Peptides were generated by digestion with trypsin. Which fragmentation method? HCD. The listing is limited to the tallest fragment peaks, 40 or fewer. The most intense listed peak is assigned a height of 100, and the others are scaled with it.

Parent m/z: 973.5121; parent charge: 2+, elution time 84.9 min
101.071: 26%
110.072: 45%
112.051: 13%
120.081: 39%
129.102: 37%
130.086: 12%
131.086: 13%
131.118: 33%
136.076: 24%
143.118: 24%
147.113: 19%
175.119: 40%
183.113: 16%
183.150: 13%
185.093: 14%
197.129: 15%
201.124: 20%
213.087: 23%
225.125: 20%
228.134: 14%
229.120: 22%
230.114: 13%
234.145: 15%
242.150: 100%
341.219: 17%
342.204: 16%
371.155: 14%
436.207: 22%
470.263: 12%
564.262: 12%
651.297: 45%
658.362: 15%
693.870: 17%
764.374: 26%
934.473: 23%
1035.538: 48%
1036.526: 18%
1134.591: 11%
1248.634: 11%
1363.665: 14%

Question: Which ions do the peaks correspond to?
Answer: 147.11 (y1) | 234.15 (y2) | 436.21 (y4) | 564.26 (y5) | 651.30 (y6) | 764.37 (y7) | 934.47 (y9) | 1035.54 (y10) | 1134.59 (y11) | 1248.63 (y12) | 1363.67 (y13) | 242.15 (b2) | 341.22 (b3) | 470.26 (b4) | 129.10 (y1-H2O) | 130.09 (y1-NH3) | 225.13 (b2-NH3) | 183.11 (internal VT-H2O) | 201.12 (internal VT) | 228.13 (internal QV) | 229.12 (internal VE) | 342.20 (internal VEL) | 101.07 (imm. Q)

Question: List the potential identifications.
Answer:
1. LQVELDNVTGLLSQSDSK [0.99]